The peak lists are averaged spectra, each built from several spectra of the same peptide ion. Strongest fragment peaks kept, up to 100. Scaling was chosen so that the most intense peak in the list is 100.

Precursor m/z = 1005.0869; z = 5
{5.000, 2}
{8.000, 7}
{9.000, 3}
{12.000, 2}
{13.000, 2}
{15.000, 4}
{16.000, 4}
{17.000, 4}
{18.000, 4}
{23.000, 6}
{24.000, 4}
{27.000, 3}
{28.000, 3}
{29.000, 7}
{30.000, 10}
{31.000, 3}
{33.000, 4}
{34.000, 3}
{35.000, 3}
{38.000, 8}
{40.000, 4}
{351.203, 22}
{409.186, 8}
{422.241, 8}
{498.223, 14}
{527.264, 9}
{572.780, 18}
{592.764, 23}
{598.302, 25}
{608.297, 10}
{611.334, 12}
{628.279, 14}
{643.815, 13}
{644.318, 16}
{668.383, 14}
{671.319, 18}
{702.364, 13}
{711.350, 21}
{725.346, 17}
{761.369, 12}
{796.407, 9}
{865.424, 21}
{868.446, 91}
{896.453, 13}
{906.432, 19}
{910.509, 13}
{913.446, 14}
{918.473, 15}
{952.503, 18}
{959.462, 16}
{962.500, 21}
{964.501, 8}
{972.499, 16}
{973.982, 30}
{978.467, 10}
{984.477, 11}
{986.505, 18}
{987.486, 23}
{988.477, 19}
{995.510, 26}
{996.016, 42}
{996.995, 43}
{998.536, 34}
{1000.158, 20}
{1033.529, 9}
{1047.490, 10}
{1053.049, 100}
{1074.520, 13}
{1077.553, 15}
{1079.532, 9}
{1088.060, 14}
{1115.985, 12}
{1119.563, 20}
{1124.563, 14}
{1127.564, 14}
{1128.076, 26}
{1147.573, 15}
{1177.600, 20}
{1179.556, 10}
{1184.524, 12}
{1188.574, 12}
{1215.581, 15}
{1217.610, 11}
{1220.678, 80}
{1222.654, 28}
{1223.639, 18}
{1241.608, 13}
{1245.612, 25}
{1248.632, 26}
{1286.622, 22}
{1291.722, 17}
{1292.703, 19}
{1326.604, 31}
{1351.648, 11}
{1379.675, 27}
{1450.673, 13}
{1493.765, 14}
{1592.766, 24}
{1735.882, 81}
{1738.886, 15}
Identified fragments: 668.383 (y6+), 910.509 (y8+), 1220.678 (y12+), 1291.722 (y13+), 1735.882 (y17+), 868.446 (y17++), 1088.060 (y22++), 959.462 (b10+), 1215.581 (b12+), 1286.622 (b13+), 702.364 (y14-NH3++), 995.510 (y20-NH3++), 1592.766 (y32-H2O++), 598.302 (b7-H2O+), 671.319 (internal-PVM[Oxidation]QQA), 996.016 (y20-NH3++ 13C)
ID: AAPAASFPVM[Oxidation]QQAYAAPMMQQPAQSN[Deamidated]AAAPATVPSMEAPAAAEISGHIVR - low, 60%

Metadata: Sample species: Escherichia coli. The experiment used HCD for fragmentation.